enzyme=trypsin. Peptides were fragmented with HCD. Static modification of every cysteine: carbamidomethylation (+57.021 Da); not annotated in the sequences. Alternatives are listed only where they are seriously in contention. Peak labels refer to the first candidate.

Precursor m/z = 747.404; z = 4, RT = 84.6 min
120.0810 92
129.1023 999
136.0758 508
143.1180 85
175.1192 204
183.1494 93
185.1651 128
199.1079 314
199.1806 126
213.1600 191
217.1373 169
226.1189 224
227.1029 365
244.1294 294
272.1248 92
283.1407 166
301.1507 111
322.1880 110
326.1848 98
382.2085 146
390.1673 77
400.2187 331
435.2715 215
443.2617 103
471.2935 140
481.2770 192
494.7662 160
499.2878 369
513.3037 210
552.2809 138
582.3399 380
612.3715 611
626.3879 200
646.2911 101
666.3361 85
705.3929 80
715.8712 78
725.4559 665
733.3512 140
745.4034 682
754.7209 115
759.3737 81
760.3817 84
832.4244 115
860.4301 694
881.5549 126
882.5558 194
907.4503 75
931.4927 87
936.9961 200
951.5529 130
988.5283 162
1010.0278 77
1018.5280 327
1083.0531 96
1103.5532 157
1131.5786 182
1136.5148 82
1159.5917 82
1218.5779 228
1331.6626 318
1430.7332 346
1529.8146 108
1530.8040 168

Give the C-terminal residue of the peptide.
Arginine [R].

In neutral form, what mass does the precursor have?
Neutral mass = 4 × (m/z − 1.00728) = 2985.587 Da.

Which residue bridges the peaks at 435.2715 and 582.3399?
The residue matching the gap of 147.0684 is phenylalanine (F), residue mass 147.0684.

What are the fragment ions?
175.1192 → y1
322.1880 → y2
435.2715 → y3
582.3399 → y4
745.4034 → y5
860.4301 → y6
988.5283 → y7
494.7662 → y7++
1103.5532 → y8
552.2809 → y8++
1218.5779 → y9
1331.6626 → y10
666.3361 → y10++
1430.7332 → y11
715.8712 → y11++
1529.8146 → y12
936.9961 → y16++
1018.5280 → y17++
1083.0531 → y18++
1131.5786 → y19++
754.7209 → y19+++
272.1248 → b3
400.2187 → b4
499.2878 → b5
612.3715 → b6
725.4559 → b7
951.5529 → b9
382.2085 → b4-H2O
481.2770 → b5-H2O
129.1023 → a2
244.1294 → a3
471.2935 → a5
185.1651 → internal VL-CO
199.1079 → internal PE-CO
213.1600 → internal VL
227.1029 → internal PE
301.1507 → internal GDK
390.1673 → internal PEY
120.0810 → imm(F)
136.0758 → imm(Y)

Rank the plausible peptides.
{"VGDKVLLPEYGGTKVVLDDKDYFLFR": "99%"}